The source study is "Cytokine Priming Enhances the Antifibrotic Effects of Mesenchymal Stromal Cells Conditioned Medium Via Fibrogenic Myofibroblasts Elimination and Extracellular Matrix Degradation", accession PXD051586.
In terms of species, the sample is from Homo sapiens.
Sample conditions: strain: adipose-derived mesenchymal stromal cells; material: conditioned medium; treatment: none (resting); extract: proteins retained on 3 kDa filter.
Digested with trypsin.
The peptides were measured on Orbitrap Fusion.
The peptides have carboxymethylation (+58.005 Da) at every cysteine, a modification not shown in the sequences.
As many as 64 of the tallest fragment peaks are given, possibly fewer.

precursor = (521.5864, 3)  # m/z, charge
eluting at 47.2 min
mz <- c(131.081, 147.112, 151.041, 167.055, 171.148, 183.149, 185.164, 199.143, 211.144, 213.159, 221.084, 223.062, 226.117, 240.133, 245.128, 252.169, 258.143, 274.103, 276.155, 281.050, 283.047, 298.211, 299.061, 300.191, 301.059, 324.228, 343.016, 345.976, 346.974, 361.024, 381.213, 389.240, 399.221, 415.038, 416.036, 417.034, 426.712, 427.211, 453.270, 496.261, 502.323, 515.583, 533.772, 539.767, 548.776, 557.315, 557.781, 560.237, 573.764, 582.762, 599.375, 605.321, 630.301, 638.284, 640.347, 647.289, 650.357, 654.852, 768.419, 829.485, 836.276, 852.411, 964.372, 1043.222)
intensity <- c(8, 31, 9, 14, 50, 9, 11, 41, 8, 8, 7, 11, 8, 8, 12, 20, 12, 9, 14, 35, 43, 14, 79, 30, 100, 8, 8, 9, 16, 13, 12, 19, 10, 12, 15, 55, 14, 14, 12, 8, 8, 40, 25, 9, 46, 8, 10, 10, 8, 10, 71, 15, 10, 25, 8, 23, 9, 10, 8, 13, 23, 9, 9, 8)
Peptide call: (+27.99)-LKECCDKPLLEK 0.85; else other 0.15
Monoisotopic mass: 1561.7368 Da
Error: +0.4 ppm
Bonds covered: 9 of 11
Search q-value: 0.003
Order taken from the database: L1-K2, C5-D6
Matched peaks:
m/z 147.112: y1 +K
m/z 276.155: y2 +E
m/z 389.240: y3 +L
m/z 502.323: y4 +L
m/z 599.375: y5 +P
m/z 300.191: y5++
m/z 582.762: y9++
m/z 647.289: y10++ +E
m/z 399.221: b3 +(+27.99)-LKE
m/z 560.237: b4 +C
m/z 836.276: b6 +CD
m/z 964.372: b7 +K
m/z 258.143: y2-H2O
m/z 573.764: y9-H2O++
m/z 638.284: y10-H2O++
m/z 252.169: b2-H2O
m/z 381.213: b3-H2O
m/z 515.583: prec-H2O+++
m/z 324.228: internal PLL
m/z 453.270: internal PLLE